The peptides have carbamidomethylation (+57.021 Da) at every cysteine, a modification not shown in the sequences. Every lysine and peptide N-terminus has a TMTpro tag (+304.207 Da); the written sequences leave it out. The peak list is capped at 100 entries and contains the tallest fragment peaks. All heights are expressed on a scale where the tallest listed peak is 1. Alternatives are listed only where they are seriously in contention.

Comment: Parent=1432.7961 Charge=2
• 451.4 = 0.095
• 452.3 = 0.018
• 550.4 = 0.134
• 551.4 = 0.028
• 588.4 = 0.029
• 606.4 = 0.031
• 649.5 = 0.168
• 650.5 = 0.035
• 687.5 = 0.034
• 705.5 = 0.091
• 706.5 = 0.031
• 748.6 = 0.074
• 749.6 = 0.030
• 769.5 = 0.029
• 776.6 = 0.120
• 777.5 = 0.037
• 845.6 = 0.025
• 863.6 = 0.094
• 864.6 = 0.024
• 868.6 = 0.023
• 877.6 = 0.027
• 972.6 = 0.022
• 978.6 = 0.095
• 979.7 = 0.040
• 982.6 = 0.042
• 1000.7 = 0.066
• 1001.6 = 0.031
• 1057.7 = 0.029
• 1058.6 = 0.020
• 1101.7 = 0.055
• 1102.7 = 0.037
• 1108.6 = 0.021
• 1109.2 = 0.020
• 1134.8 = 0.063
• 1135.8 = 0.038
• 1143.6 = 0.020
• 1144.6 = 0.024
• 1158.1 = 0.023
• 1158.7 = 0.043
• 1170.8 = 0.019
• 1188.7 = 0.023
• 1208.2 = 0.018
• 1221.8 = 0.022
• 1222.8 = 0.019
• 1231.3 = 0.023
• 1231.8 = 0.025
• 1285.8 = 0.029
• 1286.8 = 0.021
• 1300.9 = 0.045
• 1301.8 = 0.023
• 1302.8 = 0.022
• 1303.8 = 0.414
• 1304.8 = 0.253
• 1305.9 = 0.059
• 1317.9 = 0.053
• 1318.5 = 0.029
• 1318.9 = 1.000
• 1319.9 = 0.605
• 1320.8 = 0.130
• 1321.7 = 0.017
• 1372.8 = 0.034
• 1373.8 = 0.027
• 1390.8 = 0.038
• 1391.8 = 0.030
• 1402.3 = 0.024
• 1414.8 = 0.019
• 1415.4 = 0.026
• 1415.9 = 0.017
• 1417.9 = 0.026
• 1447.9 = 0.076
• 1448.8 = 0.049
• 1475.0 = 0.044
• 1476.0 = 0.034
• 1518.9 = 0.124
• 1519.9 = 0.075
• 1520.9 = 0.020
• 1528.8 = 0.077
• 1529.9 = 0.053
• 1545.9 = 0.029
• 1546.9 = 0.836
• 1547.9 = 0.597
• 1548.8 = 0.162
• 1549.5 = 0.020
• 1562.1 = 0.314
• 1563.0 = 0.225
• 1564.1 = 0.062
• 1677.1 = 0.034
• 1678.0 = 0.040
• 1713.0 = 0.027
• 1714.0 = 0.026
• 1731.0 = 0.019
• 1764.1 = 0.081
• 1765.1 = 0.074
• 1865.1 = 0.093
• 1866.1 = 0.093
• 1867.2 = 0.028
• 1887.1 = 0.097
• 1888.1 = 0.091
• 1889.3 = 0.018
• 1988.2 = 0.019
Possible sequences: {"VTTVASHTSDSGVPSGVTEVVVK": 0.99}
PTMs: only the fixed ones
Formula: C112[13C]14H212N28[15N]4O42
Calculated mass: 2863.5788 Da
Precursor mass error: -0.4 ppm
Protein: Clusterin (CLU, A0A5F7ZJ02)
Position in protein: 426-448
Organism: Macaca mulatta
Order taken from the database: G16-V17, E19-V20
Fragment matches:
- 451.4: y1
- 452.3: y1 M+1
- 550.4: y2
- 551.4: y2 M+1
- 588.4: b3-H2O
- 606.4: b3
- 649.5: y3
- 650.5: y3 M+1
- 687.5: b4-H2O
- 705.5: b4
- 706.5: b4 M+1
- 776.6: b5
- 777.5: b5 M+1
- 845.6: b6-H2O
- 863.6: b6
- 864.6: b6 M+1
- 877.6: y5
- 972.6: a7
- 978.6: y6
- 979.7: y6 M+1
- 982.6: b7-H2O
- 1000.7: b7
- 1101.7: b8
- 1102.7: b8 M+1
- 1134.8: y8
- 1135.8: y8 M+1
- 1170.8: b9-H2O
- 1188.7: b9
- 1221.8: y9
- 1222.8: y9 M+1
- 1231.3: y22^2
- 1285.8: b10-H2O
- 1286.8: b10-H2O M+1
- 1300.9: y10-H2O
- 1303.8: b10
- 1304.8: b10 M+1
- 1318.9: y10
- 1319.9: y10 M+1
- 1372.8: b11-H2O
- 1373.8: b11-H2O M+1
- 1390.8: b11
- 1391.8: b11 M+1
- 1417.9: y11
- 1447.9: b12
- 1448.8: b12 M+1
- 1475.0: y12
- 1476.0: y12 M+1
- 1518.9: a13
- 1528.8: b13-H2O
- 1529.9: b13-H2O M+1
- 1546.9: b13
- 1547.9: b13 M+1
- 1562.1: y13
- 1563.0: y13 M+1
- 1677.1: y14
- 1678.0: y14 M+1
- 1713.0: b15-H2O
- 1714.0: b15-H2O M+1
- 1731.0: b15
- 1764.1: y15
- 1765.1: y15 M+1
- 1865.1: y16
- 1866.1: y16 M+1
- 1887.1: b17
- 1888.1: b17 M+1
- 1988.2: b18

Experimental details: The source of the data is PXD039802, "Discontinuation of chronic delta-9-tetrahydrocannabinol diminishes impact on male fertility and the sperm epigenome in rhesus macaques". The sample under study is from Macaca mulatta. Experimental condition: run type: fraction series; material: seminal fluid; mixed conditions: pre-THC, moderate THC, heavy THC and post-discontinuation samples plus pooled reference. Cleaved with trypsin. Instrument: Orbitrap Fusion. The fragment scans are low resolution (about ±0.5 m/z).